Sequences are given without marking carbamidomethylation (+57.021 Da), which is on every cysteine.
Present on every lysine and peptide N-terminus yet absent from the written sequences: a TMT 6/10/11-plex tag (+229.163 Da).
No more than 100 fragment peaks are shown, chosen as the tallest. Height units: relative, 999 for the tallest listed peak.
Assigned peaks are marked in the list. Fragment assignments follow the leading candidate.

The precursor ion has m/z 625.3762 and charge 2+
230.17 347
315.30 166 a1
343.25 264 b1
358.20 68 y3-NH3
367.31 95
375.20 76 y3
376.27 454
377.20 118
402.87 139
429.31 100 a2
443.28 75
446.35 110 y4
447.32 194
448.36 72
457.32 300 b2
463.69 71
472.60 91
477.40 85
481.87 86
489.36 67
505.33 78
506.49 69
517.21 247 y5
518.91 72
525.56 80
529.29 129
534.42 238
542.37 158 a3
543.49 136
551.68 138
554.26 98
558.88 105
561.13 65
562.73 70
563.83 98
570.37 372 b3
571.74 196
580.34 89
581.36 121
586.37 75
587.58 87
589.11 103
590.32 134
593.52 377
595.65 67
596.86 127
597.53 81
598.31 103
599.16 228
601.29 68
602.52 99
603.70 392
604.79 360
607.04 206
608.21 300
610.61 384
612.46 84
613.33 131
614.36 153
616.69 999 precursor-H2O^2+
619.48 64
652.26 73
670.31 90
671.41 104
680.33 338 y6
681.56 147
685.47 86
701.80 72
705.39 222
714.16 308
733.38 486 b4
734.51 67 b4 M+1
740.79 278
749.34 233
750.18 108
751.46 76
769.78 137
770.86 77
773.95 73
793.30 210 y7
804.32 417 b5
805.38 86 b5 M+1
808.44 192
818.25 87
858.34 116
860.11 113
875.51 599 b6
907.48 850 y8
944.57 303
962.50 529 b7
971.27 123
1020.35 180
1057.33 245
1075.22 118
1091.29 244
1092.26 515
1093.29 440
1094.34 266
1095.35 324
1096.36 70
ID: LNLYAASLR, confident
Chemical formula: C54[13C]4H97N14[15N]O15 | Calculated monoisotopic mass: 1248.7393 Da | Error: -1.2 ppm | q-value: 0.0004 | From protein: Golgi-specific brefeldin A-resistance guanine nucleotide exchange factor 1 (GBF1, Q92538) | Residues: 471-479

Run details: The material is from Homo sapiens. Sample conditions: run type: fraction series; material: hiPSC-derived pancreatic endocrine cells and adult pancreatic islets (mixed in TMT pool); extract: basic pH reversed-phase peptide fraction. Protease: trypsin. Run on Orbitrap Fusion, fragmented with CID. Fragment tolerance: 0.5 m/z.